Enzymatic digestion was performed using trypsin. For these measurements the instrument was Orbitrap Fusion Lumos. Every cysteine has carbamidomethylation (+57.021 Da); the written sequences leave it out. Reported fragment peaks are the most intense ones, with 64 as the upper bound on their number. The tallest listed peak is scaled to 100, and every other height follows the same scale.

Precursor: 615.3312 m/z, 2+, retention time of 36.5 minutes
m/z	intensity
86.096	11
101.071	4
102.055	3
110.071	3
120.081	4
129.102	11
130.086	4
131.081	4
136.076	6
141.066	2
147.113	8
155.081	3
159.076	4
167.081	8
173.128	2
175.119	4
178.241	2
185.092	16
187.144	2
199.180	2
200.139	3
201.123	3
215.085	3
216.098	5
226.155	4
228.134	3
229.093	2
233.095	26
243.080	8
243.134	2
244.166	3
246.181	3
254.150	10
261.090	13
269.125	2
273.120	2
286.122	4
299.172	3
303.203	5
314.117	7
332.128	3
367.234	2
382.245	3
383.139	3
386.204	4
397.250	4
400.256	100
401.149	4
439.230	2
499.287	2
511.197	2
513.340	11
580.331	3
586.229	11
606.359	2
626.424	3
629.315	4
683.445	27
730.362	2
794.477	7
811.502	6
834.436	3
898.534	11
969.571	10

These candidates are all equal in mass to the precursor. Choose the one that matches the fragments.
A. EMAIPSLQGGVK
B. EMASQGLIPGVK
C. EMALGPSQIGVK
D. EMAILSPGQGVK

B
Matched b and y fragment ions: 7 for A, 12 for B, 7 for C and 7 for D.

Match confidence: 99%
Assignments: 86.096 (imm. L/I), 101.071 (imm. Q), 102.055 (a1), 129.102 (y1-H2O), 130.086 (y1-NH3), 147.113 (y1), 155.081 (internal PG), 216.098 (internal SQ), 233.095 (a2), 243.080 (b2-H2O), 246.181 (y2), 254.150 (internal PGV), 261.090 (b2), 273.120 (internal SQG), 299.172 (internal QGL), 303.203 (y3), 314.117 (b3-H2O), 332.128 (b3), 367.234 (internal IPGV), 382.245 (y4-H2O), 400.256 (y4), 401.149 (b4-H2O), 513.340 (y5), 586.229 (b6-H2O), 626.424 (y6), 683.445 (y7), 794.477 (y8-NH3), 811.502 (y8), 898.534 (y9), 969.571 (y10)
Probable second peptide in the scan: ASLNITPGWNR, charge 2, m/z 614.82; its peaks: 159.076 (b2), 175.119 (y1), 386.204 (b4), 499.287 (b5), 629.315 (y5), 730.362 (y6)